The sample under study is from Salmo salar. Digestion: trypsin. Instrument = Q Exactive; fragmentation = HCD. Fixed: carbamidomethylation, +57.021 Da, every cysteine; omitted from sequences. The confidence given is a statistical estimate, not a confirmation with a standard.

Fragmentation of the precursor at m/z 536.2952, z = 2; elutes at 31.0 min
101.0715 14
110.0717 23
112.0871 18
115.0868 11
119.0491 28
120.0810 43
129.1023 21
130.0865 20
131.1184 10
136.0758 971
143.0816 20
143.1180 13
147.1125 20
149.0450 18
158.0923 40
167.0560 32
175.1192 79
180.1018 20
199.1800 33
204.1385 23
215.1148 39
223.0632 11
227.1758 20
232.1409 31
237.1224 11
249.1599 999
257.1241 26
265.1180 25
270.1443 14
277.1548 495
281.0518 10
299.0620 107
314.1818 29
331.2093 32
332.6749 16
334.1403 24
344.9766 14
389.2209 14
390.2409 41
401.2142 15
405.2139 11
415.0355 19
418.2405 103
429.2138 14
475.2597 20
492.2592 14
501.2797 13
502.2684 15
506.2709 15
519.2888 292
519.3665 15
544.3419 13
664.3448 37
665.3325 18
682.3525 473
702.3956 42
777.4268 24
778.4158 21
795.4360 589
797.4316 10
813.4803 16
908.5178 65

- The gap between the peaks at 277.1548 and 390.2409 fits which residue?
  The gap amounts to 113.0861; the matching residue is leucine or isoleucine (L/I) at residue mass 113.0841.

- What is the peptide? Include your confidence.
  YLLYTSVGR, 0.99

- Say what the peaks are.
  112.0871 R-NH3 immonium, 136.0758 Y immonium, 158.0923 y1-NH3, 175.1192 y1, 199.1800 int. LL-CO, 215.1148 y2-NH3, 227.1758 int. LL, 232.1409 y2, 237.1224 int. YT-CO, 249.1599 a2, 265.1180 int. YT, 277.1548 b2, 314.1818 y3-NH3, 331.2093 y3, 332.6749 y6-H2O++, 389.2209 y7-H2O++, 390.2409 b3, 401.2142 y4-NH3, 418.2405 y4, 501.2797 y5-H2O, 519.2888 y5, 664.3448 y6-H2O, 665.3325 y6-NH3, 682.3525 y6, 777.4268 y7-H2O, 778.4158 y7-NH3, 795.4360 y7, 908.5178 y8

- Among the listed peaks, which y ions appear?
  y1, y2, y3, y4, y5, y6, y7 and y8.